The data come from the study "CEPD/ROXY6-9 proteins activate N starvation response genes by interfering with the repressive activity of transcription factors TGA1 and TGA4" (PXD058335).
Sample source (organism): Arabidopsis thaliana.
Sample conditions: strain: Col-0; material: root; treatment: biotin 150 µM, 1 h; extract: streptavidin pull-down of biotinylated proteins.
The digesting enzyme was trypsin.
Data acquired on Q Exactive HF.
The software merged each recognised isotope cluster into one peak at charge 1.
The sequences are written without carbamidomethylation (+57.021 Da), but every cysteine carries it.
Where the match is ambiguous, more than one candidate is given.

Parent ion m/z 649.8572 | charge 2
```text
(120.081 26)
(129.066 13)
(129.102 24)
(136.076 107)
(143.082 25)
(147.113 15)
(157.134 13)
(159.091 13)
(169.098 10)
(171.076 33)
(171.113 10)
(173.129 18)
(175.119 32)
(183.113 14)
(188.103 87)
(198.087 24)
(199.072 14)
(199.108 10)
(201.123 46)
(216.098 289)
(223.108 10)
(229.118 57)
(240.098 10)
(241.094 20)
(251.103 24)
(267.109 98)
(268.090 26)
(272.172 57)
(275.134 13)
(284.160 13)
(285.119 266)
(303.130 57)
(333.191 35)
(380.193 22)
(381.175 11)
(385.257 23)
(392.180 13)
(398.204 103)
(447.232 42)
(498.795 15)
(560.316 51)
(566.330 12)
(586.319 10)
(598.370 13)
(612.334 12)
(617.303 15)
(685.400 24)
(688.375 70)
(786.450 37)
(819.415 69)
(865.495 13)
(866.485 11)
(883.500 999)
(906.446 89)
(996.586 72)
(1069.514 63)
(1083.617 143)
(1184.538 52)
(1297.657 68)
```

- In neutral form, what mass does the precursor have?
  1297.700 Da, obtained as 2 × (m/z − 1.00728).

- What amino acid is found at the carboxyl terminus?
  R, that is, arginine.

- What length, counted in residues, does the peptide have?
  It has 12 residues.

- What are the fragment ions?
  * 175.119 = y1 +R
* 272.172 = y2 +P
* 385.257 = y3 +L
* 598.370 = y5 +NV
* 685.400 = y6 +S
* 786.450 = y7 +T
* 883.500 = y8 +P
* 996.586 = y9 +L
* 498.795 = y9++
* 1083.617 = y10 +S
* 216.098 = b2 +NT
* 303.130 = b3 +S
* 865.495 = y8-H2O
* 198.087 = b2-H2O
* 199.072 = b2-NH3
* 285.119 = b3-H2O
* 398.204 = b4-H2O
* 188.103 = a2
* 275.134 = a3
* 171.113 = PT-CO internal
* 173.129 = SL-CO internal
* 183.113 = SL-H2O internal
* 199.108 = PT internal
* 201.123 = SL internal
* 612.334 = PTSNVL internal

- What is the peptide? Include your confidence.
  * NTSLPTSNVLPR (near certain, 99%)

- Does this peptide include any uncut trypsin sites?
  No missed sites.